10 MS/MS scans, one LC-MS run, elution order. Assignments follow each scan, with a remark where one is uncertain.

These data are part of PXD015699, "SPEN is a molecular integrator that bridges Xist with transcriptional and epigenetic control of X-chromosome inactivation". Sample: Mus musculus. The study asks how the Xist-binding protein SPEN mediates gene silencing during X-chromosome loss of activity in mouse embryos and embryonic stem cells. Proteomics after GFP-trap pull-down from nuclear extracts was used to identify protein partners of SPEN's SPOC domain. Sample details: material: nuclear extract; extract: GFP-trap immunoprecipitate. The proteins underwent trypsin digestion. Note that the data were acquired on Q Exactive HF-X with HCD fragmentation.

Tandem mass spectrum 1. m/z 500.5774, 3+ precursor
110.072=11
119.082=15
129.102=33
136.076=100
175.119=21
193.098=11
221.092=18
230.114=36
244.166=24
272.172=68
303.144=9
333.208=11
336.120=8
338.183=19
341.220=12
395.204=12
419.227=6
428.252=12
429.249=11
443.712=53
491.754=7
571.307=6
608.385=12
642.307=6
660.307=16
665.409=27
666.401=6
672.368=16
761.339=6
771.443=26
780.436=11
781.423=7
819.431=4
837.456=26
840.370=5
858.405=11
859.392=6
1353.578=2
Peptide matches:
  KQQQEPTCEPSPK 0.90
Ion assignments: 129.102 y1-H2O | 244.166 y2 | 428.252 y4 | 660.307 y6 | 761.339 y7 | 858.405 y8

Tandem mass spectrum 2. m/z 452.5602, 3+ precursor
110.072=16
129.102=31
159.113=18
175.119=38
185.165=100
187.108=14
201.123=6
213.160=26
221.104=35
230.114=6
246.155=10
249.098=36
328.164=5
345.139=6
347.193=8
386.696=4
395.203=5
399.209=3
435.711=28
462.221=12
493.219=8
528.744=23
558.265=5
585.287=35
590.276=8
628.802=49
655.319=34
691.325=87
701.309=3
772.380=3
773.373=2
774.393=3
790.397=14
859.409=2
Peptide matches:
  VSLADGREESHR 0.99
Ion assignments: 110.072 immonium H | 159.113 a2 | 175.119 y1 | 187.108 b2 | 399.209 y3 | 435.711 y7²⁺ | 528.744 y9²⁺ | 585.287 y10²⁺ | 628.802 y11²⁺

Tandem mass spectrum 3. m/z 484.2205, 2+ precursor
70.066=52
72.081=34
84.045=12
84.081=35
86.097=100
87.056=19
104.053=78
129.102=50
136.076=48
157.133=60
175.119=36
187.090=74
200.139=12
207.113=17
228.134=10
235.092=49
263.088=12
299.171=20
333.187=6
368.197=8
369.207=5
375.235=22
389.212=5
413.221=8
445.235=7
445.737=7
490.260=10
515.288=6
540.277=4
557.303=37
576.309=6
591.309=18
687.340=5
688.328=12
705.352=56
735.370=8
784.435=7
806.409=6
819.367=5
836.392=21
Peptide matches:
  MMNTDLSR 0.99
Ion assignments: 86.097 immonium L/I | 87.056 immonium N | 104.053 immonium M | 175.119 y1 | 235.092 a2 | 263.088 b2 | 375.235 y3 | 490.260 y4 | 591.309 y5 | 687.340 y6-H2O | 688.328 y6-NH3 | 705.352 y6 | 819.367 y7-NH3 | 836.392 y7
Likely co-fragmented peptide: ALNLPANQK/2 at m/z 484.78, with 299.171 b3 | 389.212 y3 | 557.303 y5 | 784.435 y7

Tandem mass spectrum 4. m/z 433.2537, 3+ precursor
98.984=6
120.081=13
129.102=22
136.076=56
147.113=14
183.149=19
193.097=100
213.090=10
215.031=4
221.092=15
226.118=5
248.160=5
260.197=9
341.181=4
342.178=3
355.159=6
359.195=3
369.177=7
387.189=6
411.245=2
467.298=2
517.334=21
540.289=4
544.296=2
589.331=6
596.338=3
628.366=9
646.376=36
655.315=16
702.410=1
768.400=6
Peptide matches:
  KIPQELNNITK 0.90
Ion assignments: 129.102 y1-H2O | 147.113 y1 | 248.160 y2 | 467.298 b4 | 589.331 y5 | 596.338 b5 | 702.410 y6

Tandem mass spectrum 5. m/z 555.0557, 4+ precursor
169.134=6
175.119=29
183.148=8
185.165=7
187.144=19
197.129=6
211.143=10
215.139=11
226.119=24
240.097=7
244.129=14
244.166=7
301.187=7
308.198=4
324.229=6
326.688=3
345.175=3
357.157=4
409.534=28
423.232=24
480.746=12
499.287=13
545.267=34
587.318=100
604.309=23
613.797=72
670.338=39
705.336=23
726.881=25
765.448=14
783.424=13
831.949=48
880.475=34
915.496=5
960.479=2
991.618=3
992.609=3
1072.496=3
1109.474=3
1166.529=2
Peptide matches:
  LTDKPPLLIHEDNSARIER 0.99
Ion assignments: 175.119 y1 | 183.148 int(PL-CO) | 187.144 a2 | 197.129 b2-H2O | 211.143 int(PL) | 215.139 b2 | 244.129 int(DK) | 308.198 int(PPL) | 324.229 int(PLL) | 326.688 b6²⁺ | 345.175 int(TDK) | 409.534 y10³⁺ | 423.232 y7²⁺ | 480.746 y8²⁺ | 545.267 y9²⁺ | 587.318 y15³⁺ | 613.797 y10²⁺ | 670.338 y11²⁺ | 726.881 y12²⁺ | 765.448 b7 | 783.424 y13²⁺ | 831.949 y14²⁺ | 880.475 y15²⁺ | 960.479 y8 | 991.618 b9 | 1072.496 y9-NH3

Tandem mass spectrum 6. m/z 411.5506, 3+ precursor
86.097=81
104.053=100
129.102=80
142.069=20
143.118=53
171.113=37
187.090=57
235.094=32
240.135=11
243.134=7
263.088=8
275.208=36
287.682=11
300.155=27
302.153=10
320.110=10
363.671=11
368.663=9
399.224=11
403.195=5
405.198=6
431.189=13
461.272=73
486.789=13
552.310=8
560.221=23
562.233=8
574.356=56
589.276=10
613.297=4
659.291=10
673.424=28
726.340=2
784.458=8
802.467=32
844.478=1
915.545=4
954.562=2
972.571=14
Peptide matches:
  ELVDDSITNVK 0.90
Ion assignments: 86.097 immonium L/I | 129.102 y1-H2O | 243.134 b2 | 287.682 y5²⁺ | 461.272 y4 | 574.356 y5 | 659.291 b6
Likely co-fragmented peptide: MMGLEVLGEKK/3 at m/z 412.22, with 263.088 b2 | 275.208 y2 | 320.110 b3 | 673.424 y6 | 802.467 y7 | 972.571 y9

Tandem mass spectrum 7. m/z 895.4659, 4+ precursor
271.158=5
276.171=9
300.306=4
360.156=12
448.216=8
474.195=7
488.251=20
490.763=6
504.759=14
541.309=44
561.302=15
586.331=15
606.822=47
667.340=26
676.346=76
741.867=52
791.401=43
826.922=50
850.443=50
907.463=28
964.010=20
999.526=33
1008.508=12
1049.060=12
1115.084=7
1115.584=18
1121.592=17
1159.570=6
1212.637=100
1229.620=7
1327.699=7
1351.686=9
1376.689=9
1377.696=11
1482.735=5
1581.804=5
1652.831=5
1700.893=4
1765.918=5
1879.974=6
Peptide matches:
  LEEERHTLITEMVALNPDFKPPADYKPPATR 0.90
Ion assignments: 271.158 y5²⁺ | 276.171 int(FK) | 360.156 int(EMV) | 448.216 b7²⁺ | 474.195 int(NPDF) | 488.251 int(PDFK) | 504.759 b8²⁺ | 541.309 y5 | 561.302 b9²⁺ | 606.822 y11²⁺ | 667.340 b11-H2O²⁺ | 676.346 b11²⁺ | 741.867 b12²⁺ | 791.401 b13²⁺ | 826.922 b14²⁺ | 850.443 y15²⁺ | 907.463 y16²⁺ | 964.010 y17²⁺ | 999.526 y18²⁺ | 1008.508 b8 | 1049.060 y19²⁺ | 1115.584 y10 | 1121.592 b9 | 1212.637 y11 | 1229.620 y22²⁺ | 1351.686 b11 | 1482.735 b12 | 1581.804 b13 | 1652.831 b14 | 1765.918 b15 | 1879.974 b16

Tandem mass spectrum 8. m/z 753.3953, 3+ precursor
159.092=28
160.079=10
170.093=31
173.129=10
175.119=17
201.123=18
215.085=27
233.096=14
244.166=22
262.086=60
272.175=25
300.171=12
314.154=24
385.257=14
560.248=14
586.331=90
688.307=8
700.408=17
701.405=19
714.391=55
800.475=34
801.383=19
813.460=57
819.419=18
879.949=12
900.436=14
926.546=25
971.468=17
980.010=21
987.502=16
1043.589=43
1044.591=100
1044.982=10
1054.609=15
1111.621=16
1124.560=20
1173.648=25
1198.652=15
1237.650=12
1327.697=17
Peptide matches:
  IWSLSSFSLLHTFINEHAR 0.90
Ion assignments: 159.092 immonium W | 175.119 y1 | 272.175 a2 | 300.171 b2 | 879.949 y15²⁺ | 980.010 y17²⁺ | 987.502 y8 | 1124.560 y9 | 1237.650 y10

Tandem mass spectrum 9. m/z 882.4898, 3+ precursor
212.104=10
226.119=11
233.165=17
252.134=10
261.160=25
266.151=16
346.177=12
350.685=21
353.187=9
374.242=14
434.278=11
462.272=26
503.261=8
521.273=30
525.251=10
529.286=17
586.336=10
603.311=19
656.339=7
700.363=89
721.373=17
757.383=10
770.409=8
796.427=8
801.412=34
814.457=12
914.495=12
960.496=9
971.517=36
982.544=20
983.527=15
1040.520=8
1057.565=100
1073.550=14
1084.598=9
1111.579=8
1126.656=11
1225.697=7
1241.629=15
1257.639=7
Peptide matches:
  LFLSPLTPSAVVYTVPNSGQTVGAVK 0.60
Ion assignments: 233.165 a2 | 261.160 b2 | 374.242 b3 | 529.286 y11²⁺ | 960.496 y10 | 1040.520 y11-NH3 | 1057.565 y11 | 1084.598 y22-NH3²⁺ | 1126.656 b11 | 1225.697 b12

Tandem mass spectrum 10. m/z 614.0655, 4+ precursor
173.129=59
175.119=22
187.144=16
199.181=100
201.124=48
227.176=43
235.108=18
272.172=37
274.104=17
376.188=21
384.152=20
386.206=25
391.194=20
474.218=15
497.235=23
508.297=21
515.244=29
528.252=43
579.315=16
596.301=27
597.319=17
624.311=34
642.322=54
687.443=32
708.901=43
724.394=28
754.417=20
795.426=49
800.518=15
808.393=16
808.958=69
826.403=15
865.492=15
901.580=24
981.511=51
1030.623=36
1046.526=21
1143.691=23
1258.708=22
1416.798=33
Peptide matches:
  EQRLDPSASLDFLWACIHVPR 0.90
Ion assignments: 175.119 y1 | 272.172 y2 | 376.188 int(LDF) | 474.218 int(LWAC) | 508.297 y4 | 624.311 b5-H2O | 642.322 b5 | 724.394 y6 | 795.426 y7 | 808.393 b7-H2O | 826.403 b7 | 981.511 y8
Likely co-fragmented peptide: SQNRNGEFVLMHVDEFIYELLHSER/5 at m/z 613.30, with 391.194 y3 | 528.252 y4 | 754.417 y6 | 1046.526 y8